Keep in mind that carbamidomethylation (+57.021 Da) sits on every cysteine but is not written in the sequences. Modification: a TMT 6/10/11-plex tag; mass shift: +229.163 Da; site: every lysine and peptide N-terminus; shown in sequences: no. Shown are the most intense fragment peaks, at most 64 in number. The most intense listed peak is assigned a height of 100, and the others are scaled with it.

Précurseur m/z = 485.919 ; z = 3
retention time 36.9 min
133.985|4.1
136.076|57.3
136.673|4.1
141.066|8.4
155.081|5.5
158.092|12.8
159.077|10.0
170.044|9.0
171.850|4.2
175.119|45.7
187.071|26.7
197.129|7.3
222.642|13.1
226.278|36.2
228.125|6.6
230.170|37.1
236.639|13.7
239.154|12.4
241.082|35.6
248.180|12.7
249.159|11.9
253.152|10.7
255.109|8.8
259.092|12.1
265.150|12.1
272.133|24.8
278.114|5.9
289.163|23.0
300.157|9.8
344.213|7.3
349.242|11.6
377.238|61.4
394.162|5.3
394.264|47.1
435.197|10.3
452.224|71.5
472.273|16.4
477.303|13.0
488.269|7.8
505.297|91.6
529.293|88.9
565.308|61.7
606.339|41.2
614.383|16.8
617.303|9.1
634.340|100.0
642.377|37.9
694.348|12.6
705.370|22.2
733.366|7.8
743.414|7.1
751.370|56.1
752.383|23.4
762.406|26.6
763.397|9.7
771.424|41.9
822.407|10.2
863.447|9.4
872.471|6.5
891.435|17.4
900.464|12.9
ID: FQEAGELYNR
How sure: 0.99
Not ruled out: nothing close
Modifications: only the fixed ones
Molecular formula: C62[13C]4H99N16[15N]O20
Monoisotopic mass: 1454.7357 Da
Matched intensity: 62%
Cleavages seen: 9 of 9
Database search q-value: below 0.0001
Precursor neutral mass: 1454.735 Da
Order not shown by the fragments: none
Fragment annotation:
136.076	imm Y
158.092	y1-17
159.077	internal-GE-28
175.119	y1
187.071	internal-GE
230.170	tag ion
272.133	y2-17
278.114	internal-YN
289.163	y2
300.157	internal-GEL
349.242	a1
377.238	b1
435.197	y3-17
452.224	y3
477.303	a2
488.269	b2-17
505.297	b2
565.308	y4
606.339	a3
617.303	b3-17
634.340	b3
694.348	y5
705.370	b4
733.366	y6-18
751.370	y6
762.406	b5
822.407	y7
863.447	a6
891.435	b6

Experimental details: The material is from Homo sapiens. Recorded for this sample: strain: SaOS-2; material: osteosarcoma cells; tmt mix: MST4 overexpression and empty vector control, three replicates each. Protein cleavage by trypsin. Instrument used: Orbitrap Fusion. Fragmentation used: HCD.